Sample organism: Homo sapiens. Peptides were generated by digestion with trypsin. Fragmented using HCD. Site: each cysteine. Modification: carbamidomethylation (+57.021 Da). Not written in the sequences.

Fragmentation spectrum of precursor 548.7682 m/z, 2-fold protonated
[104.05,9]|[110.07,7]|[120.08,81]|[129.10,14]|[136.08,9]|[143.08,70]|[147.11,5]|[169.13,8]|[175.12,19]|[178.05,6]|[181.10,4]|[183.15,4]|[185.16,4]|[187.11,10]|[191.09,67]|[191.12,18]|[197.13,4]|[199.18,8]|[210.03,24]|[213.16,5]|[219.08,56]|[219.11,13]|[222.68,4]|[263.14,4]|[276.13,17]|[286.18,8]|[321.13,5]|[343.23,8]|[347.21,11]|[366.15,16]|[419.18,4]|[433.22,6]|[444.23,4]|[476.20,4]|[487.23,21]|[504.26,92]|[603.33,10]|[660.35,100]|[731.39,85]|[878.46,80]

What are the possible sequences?
SMFAGVPTMR (99%)

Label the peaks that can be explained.
660.35	y6
504.26	y4
731.39	y7
120.08	imm. F
878.46	y8
191.09	a2
219.08	b2
487.23	y4-NH3
175.12	y1
191.12	int FA-CO
276.13	int FAG
366.15	b3
219.11	int FA
603.33	y5
104.05	imm. M
169.13	int VP-CO
197.13	int VP
476.20	b5-H2O
419.18	b4-H2O

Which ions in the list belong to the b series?
b2 and b3.

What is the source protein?
Surfeit locus protein 4 (SURF4, O15260), residues 140 to 149.

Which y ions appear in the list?
y1, y4, y5, y6, y7 and y8.

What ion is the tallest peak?
Peak at m/z 660.35, assigned y6: the last 6 residues (GVPTMR), charge 1+.